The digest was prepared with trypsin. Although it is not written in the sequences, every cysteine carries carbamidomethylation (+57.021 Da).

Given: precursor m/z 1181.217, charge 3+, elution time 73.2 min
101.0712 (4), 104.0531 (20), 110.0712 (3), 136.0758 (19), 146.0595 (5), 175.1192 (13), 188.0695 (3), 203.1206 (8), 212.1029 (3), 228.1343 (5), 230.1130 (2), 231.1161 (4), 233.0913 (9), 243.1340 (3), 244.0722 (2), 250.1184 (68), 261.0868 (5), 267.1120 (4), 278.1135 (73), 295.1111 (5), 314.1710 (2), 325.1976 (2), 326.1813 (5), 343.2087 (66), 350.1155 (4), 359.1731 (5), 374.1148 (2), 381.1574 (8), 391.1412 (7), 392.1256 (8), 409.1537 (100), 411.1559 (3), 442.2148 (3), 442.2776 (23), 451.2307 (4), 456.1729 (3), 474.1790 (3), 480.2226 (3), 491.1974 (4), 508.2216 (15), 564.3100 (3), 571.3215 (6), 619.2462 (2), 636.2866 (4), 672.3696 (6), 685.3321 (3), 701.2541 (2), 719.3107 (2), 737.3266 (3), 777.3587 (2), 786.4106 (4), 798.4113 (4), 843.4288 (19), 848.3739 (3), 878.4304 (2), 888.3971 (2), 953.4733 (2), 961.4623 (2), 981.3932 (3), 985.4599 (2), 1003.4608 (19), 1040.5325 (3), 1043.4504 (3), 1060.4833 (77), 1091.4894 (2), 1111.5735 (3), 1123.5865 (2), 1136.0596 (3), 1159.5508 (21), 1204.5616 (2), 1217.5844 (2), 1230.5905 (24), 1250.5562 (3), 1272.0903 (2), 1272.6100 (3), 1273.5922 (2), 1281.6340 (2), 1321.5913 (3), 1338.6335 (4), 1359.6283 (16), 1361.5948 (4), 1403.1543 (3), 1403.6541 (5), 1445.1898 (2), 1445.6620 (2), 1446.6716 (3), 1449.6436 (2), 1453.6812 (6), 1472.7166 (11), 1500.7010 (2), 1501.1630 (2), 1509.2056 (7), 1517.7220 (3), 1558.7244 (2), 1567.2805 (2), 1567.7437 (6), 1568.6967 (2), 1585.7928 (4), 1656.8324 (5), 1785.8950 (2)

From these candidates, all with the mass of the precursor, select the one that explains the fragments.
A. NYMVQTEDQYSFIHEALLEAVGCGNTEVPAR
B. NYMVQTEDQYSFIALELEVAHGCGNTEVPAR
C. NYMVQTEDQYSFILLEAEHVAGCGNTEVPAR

Answer: A
b and y ions matched in the spectrum: 26 for A, 19 for B and 21 for C.

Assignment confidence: 99%
Ions assigned: 175.1192 -> y1 | 343.2087 -> y3 | 442.2776 -> y4 | 571.3215 -> y5 | 672.3696 -> y6 | 786.4106 -> y7 | 843.4288 -> y8 | 1003.4608 -> y9 | 1060.4833 -> y10 | 1159.5508 -> y11 | 1230.5905 -> y12 | 1359.6283 -> y13 | 1472.7166 -> y14 | 1585.7928 -> y15 | 1656.8324 -> y16 | 1785.8950 -> y17 | 1338.6335 -> y24²⁺ | 1403.1543 -> y25²⁺ | 1453.6812 -> y26²⁺ | 1517.7220 -> y27²⁺ | 278.1135 -> b2 | 409.1537 -> b3 | 508.2216 -> b4 | 636.2866 -> b5 | 737.3266 -> b6 | 981.3932 -> b8 | 325.1976 -> y3-H2O | 326.1813 -> y3-NH3 | 985.4599 -> y9-H2O | 1043.4504 -> y10-NH3 | 1272.6100 -> y23-NH3²⁺ | 1445.1898 -> y26-NH3²⁺ | 1509.2056 -> y27-NH3²⁺ | 1558.7244 -> y28-NH3²⁺ | 261.0868 -> b2-NH3 | 391.1412 -> b3-H2O | 392.1256 -> b3-NH3 | 491.1974 -> b4-NH3 | 619.2462 -> b5-NH3 | 719.3107 -> b6-H2O | 250.1184 -> a2 | 381.1574 -> a3 | 203.1206 -> internal MV-CO | 212.1029 -> internal QT-H2O | 228.1343 -> internal VQ | 230.1130 -> internal QT | 231.1161 -> internal MV | 243.1340 -> internal LE | 295.1111 -> internal YM | 314.1710 -> internal EAL | 359.1731 -> internal MVQ | 451.2307 -> internal IHEA | 474.1790 -> internal QTED | 101.0712 -> imm. Q | 104.0531 -> imm. M | 110.0712 -> imm. H | 136.0758 -> imm. Y | 1403.6541 -> y25²⁺ isotope